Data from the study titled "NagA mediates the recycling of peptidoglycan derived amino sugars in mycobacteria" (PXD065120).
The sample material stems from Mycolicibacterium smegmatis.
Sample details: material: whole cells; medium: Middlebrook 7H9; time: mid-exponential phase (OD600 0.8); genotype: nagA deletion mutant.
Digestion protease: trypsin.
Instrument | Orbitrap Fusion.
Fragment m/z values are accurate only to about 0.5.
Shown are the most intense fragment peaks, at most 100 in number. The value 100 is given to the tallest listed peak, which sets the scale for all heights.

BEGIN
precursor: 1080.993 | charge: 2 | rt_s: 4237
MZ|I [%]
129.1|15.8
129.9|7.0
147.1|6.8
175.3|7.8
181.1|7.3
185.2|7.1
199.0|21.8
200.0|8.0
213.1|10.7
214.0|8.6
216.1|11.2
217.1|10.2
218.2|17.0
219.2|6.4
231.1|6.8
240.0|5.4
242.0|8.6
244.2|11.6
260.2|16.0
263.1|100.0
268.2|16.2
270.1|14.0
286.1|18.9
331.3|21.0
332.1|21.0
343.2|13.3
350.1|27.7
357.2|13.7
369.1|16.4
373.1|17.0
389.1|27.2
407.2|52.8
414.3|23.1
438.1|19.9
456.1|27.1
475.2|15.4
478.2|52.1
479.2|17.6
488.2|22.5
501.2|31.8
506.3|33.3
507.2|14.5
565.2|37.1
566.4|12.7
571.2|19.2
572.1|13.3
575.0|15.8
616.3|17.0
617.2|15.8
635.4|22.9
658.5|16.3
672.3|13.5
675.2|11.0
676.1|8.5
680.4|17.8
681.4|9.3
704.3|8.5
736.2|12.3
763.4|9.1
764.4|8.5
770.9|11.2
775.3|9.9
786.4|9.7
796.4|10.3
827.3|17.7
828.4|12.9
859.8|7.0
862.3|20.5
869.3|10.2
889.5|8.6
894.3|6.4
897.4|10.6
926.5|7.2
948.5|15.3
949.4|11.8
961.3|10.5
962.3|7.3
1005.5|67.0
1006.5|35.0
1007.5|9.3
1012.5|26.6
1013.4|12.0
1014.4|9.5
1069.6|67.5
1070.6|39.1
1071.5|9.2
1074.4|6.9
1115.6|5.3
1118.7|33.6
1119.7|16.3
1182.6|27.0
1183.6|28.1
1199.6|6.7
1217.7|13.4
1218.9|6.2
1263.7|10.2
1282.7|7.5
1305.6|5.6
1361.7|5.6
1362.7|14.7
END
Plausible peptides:
1) M[Oxidation]DSGVETGSVIGGQFDSM[Oxidation]LAK 0.99
Molecular formula: C89H145N23O35S2
Calculated monoisotopic mass: 2159.9715 Da
Intensity explained: 45%
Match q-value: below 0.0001
Protein: Biotin-dependent acyl-coenzyme A carboxylase alpha3 subunit (accA3, I7G6G9)
Position in protein: 374-394
Species: Mycolicibacterium smegmatis
Stretches of unproven order: M1-D2, G8-V10, G13-Q14
Ion assignments: 263.1 b2; 1069.6 y10; 407.2 b4; 478.2 y4; 1070.6 y10+i; 565.2 y5; 506.3 b5; 350.1 b3; 389.1 b4-H2O; 1182.6 y11; 1012.5 y9; 635.4 b6; 488.2 b5-H2O; 332.1 b3-H2O; 331.3 y3; 862.3 b9-H2O; 680.4 y6; 827.3 y7; 479.2 y4+i; 218.2 y2; 129.1 y1-H2O; 507.2 b5+i; 566.4 y5+i; 736.2 b7; 1013.4 y9+i; 1263.7 y12-H2O; 775.3 b8-H2O; 681.4 y6+i; 1074.4 b11-H2O; 147.1 y1